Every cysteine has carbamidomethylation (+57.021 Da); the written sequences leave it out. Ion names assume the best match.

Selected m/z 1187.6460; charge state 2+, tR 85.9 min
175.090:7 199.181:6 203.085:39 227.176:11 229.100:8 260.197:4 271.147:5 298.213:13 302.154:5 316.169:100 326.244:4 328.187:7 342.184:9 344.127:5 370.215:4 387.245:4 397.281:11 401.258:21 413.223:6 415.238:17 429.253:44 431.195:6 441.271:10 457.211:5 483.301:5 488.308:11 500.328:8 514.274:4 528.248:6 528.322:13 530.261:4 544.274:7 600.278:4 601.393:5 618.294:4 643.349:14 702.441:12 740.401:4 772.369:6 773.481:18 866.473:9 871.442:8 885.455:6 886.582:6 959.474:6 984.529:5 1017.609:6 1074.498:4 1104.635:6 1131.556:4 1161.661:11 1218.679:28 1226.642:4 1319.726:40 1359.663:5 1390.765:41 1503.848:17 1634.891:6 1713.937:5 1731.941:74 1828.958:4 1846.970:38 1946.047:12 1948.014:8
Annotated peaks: {"175.090": "a2", "199.181": "int(LL-CO)", "203.085": "b2", "227.176": "int(LL)", "229.100": "int(PM)", "260.197": "y2", "298.213": "int(ALL)", "316.169": "b3", "326.244": "int(LLV)", "328.187": "int(LVD)", "342.184": "int(PML)", "344.127": "int(DPM)", "397.281": "int(ALLV)", "401.258": "a4", "413.223": "int(PMLA)", "429.253": "b4", "441.271": "int(LLVD)", "457.211": "int(DPML)", "488.308": "y4", "500.328": "a5", "514.274": "int(PMLAT)", "528.322": "b5", "601.393": "y5", "643.349": "b6", "702.441": "y6", "740.401": "b7", "773.481": "y7", "866.473": "y17++", "871.442": "b8", "984.529": "b9", "1017.609": "y9", "1104.635": "y10", "1161.661": "y11", "1218.679": "y12", "1319.726": "y13", "1390.765": "y14", "1503.848": "y15", "1634.891": "y16", "1713.937": "y17-H2O", "1731.941": "y17", "1828.958": "y18-H2O", "1846.970": "y18", "1946.047": "y19"}
Candidate sequences: {"MALLVDPMLATGGSMIATIDLLK": "99%"}
Elemental formula: C105H184N24O31S3
Calculated mass: 2373.2721 Da
Precursor mass error: +2.2 ppm
Explained intensity: 86%
Bonds covered: 18 of 22
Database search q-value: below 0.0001
Order taken from the database: M1-A2, M15-I16, D20-L21, L22-K23

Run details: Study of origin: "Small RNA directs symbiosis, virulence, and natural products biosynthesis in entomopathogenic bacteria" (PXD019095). organism=Photorhabdus laumondii. Digestion enzyme: trypsin. Data acquired on Q Exactive.